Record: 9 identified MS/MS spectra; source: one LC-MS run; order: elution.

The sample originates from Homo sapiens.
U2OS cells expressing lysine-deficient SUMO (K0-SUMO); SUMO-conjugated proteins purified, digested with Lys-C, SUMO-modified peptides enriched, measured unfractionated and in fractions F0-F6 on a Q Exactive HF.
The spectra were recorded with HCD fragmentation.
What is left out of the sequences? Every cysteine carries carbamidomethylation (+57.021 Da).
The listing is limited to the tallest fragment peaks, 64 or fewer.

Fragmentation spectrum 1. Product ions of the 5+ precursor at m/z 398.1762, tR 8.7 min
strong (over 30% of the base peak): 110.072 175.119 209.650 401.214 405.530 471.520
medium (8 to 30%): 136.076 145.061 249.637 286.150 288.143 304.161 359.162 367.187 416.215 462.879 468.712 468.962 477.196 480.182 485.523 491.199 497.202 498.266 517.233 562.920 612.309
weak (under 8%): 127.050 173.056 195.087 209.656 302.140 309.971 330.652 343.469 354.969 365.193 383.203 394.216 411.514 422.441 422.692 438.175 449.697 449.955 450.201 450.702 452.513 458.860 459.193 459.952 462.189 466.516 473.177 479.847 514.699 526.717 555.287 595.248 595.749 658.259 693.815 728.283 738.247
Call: DGQHYGDDRHGHGGPPER - very strong
Formula: C81H115N31O29
Explained intensity: 54%
From protein: Scaffold attachment factor B2 (SAFB2, Q14151)
Protein positions: 796-813
Observed mass: 1985.845 Da
Matched peaks: 175.119 y1, 304.161 y2, 401.214 y3, 498.266 y4, 249.637 y4(2+), 555.287 y5, 612.309 y6, 367.187 y10(3+), 405.530 y11(3+), 693.815 y13(2+), 462.879 y13(3+), 517.233 y14(3+), 562.920 y15(3+), 173.056 b2, 438.175 b4, 658.259 b6, 497.202 b14(3+), 286.150 y2-18, 383.203 y3-18, 145.061 a2, 195.087 int(HG), 473.177 int(HYGD), 110.072 Imm-H, 136.076 Imm-Y

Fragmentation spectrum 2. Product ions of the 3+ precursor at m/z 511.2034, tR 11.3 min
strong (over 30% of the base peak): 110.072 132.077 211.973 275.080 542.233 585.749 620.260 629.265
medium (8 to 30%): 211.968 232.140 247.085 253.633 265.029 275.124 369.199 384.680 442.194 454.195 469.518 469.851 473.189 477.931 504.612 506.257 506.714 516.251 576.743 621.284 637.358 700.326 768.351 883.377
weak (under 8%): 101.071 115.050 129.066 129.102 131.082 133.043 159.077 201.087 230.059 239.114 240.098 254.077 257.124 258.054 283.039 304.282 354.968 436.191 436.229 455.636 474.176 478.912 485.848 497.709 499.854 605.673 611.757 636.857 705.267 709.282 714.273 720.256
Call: NCSSAEDFDHHGR - very strong
Formula: C60H86N22O24S
Explained intensity: 58%
From protein: Protein SLX4IP (SLX4IP, Q5VYV7)
Protein positions: 298-310
Observed mass: 1530.588 Da
Matched peaks: 232.140 y2, 369.199 y3, 506.257 y4, 253.633 y4(2+), 621.284 y5, 768.351 y6, 384.680 y6(2+), 883.377 y7, 442.194 y7(2+), 506.714 y8(2+), 542.233 y9(2+), 585.749 y10(2+), 629.265 y11(2+), 709.282 y12(2+), 473.189 y12(3+), 275.080 b2, 497.709 y8-18(2+), 576.743 y10-18(2+), 620.260 y11-18(2+), 258.054 b2-17, 247.085 a2, 131.082 int(SA-28), 159.077 int(SA), 201.087 int(AE), 275.124 int(HH), 110.072 Imm-H, 133.043 Imm-C(cam)

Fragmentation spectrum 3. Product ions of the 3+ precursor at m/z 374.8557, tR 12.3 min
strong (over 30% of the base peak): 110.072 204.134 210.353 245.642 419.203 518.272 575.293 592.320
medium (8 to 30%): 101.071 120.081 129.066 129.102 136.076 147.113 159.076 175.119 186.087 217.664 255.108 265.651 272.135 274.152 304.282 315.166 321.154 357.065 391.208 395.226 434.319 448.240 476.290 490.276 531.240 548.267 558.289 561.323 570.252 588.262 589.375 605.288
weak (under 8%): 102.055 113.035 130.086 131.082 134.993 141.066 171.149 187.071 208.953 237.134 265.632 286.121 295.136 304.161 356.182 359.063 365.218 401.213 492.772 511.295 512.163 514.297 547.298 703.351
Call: DRFVGQSEGK - very strong
Formula: C47H75N15O17
Explained intensity: 51%
From protein: SAFB-like transcription modulator (SLTM, Q9NWH9)
Protein positions: 794-803
Observed mass: 1121.545 Da
Matched peaks: 147.113 y1, 204.134 y2, 548.267 y5, 605.288 y6, 272.135 b2, 419.203 b3, 518.272 b4, 575.293 b5, 703.351 b6, 129.102 y1-18, 130.086 y1-17, 315.166 y3-18, 531.240 y5-17, 265.632 y5-18(2+), 588.262 y6-17, 255.108 b2-17, 391.208 a3, 490.276 a4, 547.298 a5, 159.076 int(EG-28), 186.087 int(GQ), 187.071 int(EG), 101.071 Imm-Q, 102.055 Imm-E, 120.081 Imm-F

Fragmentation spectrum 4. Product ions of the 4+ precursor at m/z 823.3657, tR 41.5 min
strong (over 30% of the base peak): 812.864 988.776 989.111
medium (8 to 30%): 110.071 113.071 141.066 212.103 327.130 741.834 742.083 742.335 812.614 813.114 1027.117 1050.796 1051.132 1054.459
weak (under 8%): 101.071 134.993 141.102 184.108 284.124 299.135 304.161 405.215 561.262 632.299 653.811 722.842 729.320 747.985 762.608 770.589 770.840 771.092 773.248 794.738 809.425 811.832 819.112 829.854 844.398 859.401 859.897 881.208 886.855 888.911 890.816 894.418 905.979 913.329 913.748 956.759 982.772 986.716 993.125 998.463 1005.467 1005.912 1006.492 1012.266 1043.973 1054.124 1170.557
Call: (carb)-PADPEEQQSHHHHHHHHYGGLFAGAEER - strong
Formula: C141H192N50O44
Explained intensity: 68%
From protein: Zinc finger protein 281 (ZNF281, Q9Y2X9)
Protein positions: 132-159
Observed mass: 3289.434 Da
Matched peaks: 304.161 y2, 561.262 y5, 632.299 y6, 1006.492 y10, 653.811 y12(2+), 859.401 y15(2+), 988.776 y25(3+), 741.834 y25(4+), 1027.117 y26(3+), 770.589 y26(4+), 1050.796 y27(3+), 141.066 b1, 212.103 b2, 327.130 b3, 113.071 a1, 184.108 a2, 299.135 a3, 819.112 p-17(4+), 284.124 int(ADP), 101.071 Imm-Q, 110.071 Imm-H, 742.083 y25(4+) 13C, 742.335 y25(4+) 13C2, 770.840 y26(4+) 13C, 771.092 y26(4+) 13C2, 859.897 y15(2+) 13C, 989.111 y25(3+) 13C, 1051.132 y27(3+) 13C

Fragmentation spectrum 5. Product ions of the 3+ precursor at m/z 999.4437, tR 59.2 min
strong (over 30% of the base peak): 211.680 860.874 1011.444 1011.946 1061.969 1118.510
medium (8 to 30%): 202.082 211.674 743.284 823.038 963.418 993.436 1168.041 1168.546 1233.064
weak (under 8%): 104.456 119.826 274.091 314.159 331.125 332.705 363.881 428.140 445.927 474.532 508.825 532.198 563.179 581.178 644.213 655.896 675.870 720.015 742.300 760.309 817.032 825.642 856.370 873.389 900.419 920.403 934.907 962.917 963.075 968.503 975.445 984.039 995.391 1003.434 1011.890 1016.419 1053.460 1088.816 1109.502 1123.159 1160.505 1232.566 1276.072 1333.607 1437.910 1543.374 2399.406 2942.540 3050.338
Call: SNENSEVITPGFPPNHDQGEQYEHNR via the M+1 peak - strong
Formula: C126H183N39O47
Explained intensity: 70%
From protein: Zinc transporter ZIP10 (SLC39A10, Q9ULF5)
Protein positions: 240-265
Observed mass: 2995.309 Da (M+1 peak)
Matched peaks: 1160.505 y9, 860.874 y14(2+), 962.917 y16(2+), 1011.444 y17(2+), 1061.969 y18(2+), 1118.510 y19(2+), 1168.041 y20(2+), 1232.566 y21(2+), 1276.072 y22(2+), 202.082 b2, 331.125 b3, 532.198 b5, 760.309 b7, 873.389 b8, 1053.460 y18-17(2+), 1109.502 y19-18(2+), 428.140 b4-17, 644.213 b6-17, 742.300 b7-18, 743.284 b7-17, 856.370 b8-17, 993.436 p-17(3+), 963.418 y16(2+) 13C, 1011.946 y17(2+) 13C, 1168.546 y20(2+) 13C, 1233.064 y21(2+) 13C

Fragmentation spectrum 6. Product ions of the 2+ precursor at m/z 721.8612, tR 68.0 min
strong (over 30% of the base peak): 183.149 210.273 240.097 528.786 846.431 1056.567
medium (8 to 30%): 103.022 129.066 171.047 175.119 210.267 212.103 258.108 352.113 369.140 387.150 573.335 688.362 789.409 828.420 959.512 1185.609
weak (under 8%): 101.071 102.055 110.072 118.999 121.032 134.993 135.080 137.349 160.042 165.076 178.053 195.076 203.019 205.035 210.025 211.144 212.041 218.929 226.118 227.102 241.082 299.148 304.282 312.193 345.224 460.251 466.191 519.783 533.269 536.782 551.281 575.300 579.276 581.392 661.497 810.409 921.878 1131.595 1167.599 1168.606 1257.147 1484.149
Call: EQEPIGTDLDAVR - very strong
Formula: C60H99N17O24
Explained intensity: 70%
From protein: Myb-related protein B (MYBL2, P10244)
Protein positions: 253-265
Observed mass: 1441.708 Da
Matched peaks: 175.119 y1, 345.224 y3, 460.251 y4, 573.335 y5, 688.362 y6, 789.409 y7, 846.431 y8, 959.512 y9, 1056.567 y10, 528.786 y10(2+), 1185.609 y11, 258.108 b2, 387.150 b3, 828.420 y8-18, 519.783 y10-18(2+), 1167.599 y11-18, 240.097 b2-18, 241.082 b2-17, 369.140 b3-18, 466.191 b4-18, 579.276 b5-18, 102.055 a1, 183.149 int(PI-28), 211.144 int(PI), 227.102 int(EP), 101.071 Imm-Q, 1168.606 y11-18 13C

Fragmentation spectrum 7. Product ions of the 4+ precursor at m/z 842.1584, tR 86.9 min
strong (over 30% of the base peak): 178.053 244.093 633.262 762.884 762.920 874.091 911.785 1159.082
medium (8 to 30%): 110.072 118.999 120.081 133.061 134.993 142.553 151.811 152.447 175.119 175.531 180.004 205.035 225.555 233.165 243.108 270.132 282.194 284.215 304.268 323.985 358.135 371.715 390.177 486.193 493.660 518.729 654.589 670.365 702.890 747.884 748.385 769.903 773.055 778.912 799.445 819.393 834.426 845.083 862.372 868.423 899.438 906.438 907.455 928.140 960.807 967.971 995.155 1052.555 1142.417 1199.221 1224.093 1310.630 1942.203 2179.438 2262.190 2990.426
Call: DQNQFISSEPTALHSSEPQHSLINSTVENR - strong
Formula: C141H221N43O53
Explained intensity: 49%
From protein: Zinc finger and BTB domain-containing protein 26 (ZBTB26, Q9HCK0)
Protein positions: 199-228
Observed mass: 3364.604 Da
Matched peaks: 175.119 y1, 819.393 y7, 747.884 y13(2+), 899.438 y16(2+), 967.971 y17(2+), 1159.082 y21(2+), 773.055 y21(3+), 845.083 y23(3+), 1310.630 y24(2+), 874.091 y24(3+), 911.785 y25(3+), 960.807 y26(3+), 244.093 b2, 358.135 b3, 486.193 b4, 633.262 b5, 243.108 int(QN), 390.177 int(NQF), 110.072 Imm-H, 120.081 Imm-F, 748.385 y13(2+) 13C

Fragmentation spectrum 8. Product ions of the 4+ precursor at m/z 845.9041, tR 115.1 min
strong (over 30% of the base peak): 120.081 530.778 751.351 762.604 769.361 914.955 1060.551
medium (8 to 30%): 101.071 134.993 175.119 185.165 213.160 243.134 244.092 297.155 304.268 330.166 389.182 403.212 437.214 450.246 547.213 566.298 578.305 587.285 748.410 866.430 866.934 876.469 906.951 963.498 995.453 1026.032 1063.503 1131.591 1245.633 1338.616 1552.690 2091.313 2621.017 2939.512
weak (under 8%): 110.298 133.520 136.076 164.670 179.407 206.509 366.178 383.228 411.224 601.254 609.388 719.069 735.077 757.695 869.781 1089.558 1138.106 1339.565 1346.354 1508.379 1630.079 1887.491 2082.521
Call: LESVSFNQTGPYNDPPGNAFNAPSQGLQFQR - strong
Formula: C149H218N42O49
Explained intensity: 54%
From protein: Pre-mRNA cleavage complex 2 protein Pcf11 (PCF11, O94913)
Protein positions: 1124-1154
Observed mass: 3379.587 Da
Matched peaks: 175.119 y1, 450.246 y3, 578.305 y4, 748.410 y6, 876.469 y7, 963.498 y8, 1060.551 y9, 530.778 y9(2+), 1131.591 y10, 566.298 y10(2+), 1245.633 y11, 866.430 y16(2+), 914.955 y17(2+), 243.134 b2, 330.166 b3, 1063.503 b10, 1552.690 b14, 411.224 b4-18, 366.178 int(PPGN), 437.214 int(PPGNA), 101.071 Imm-Q, 120.081 Imm-F, 136.076 Imm-Y, 866.934 y16(2+) 13C

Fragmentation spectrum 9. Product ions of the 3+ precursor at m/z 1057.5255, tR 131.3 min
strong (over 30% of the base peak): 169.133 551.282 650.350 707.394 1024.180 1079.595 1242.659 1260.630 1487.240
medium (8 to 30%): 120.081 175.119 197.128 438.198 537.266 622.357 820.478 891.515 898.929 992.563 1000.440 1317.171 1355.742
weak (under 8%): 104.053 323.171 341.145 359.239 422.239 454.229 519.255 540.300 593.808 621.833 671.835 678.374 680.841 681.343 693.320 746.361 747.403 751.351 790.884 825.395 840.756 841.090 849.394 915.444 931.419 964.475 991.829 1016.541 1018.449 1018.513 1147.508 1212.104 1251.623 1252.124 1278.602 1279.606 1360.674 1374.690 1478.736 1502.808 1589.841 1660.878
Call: VPPQDLPPTATSSSMASFLYSTALPNHAIR via the M+1 peak - strong
Formula: C141H221N37O44S
Explained intensity: 86%
From protein: General transcription factor II-I repeat domain-containing protein 1 (GTF2IRD1, Q9UHL9)
Protein positions: 239-268
Observed mass: 3169.555 Da (M+1 peak)
Matched peaks: 175.119 y1, 359.239 y3, 707.394 y6, 820.478 y7, 891.515 y8, 992.563 y9, 1079.595 y10, 540.300 y10(2+), 1242.659 y11, 621.833 y11(2+), 1355.742 y12, 678.374 y12(2+), 1502.808 y13, 1589.841 y14, 1660.878 y15, 1212.104 y23(2+), 1260.630 y24(2+), 1317.171 y25(2+), 1374.690 y26(2+), 1487.240 y28(2+), 991.829 y28(3+), 1024.180 y29(3+), 197.128 b2, 422.239 b4, 537.266 b5, 650.350 b6, 747.403 b7, 1016.541 b10, 1251.623 y24-18(2+), 1252.124 y24-17(2+), 1478.736 y28-17(2+), 519.255 b5-18, 1360.674 b14-18, 169.133 a2, 622.357 a6, 323.171 int(PPQ), 341.145 int(PQD), 438.198 int(PPQD), 454.229 int(PQDL), 551.282 int(PPQDL), 104.053 Imm-M, 120.081 Imm-F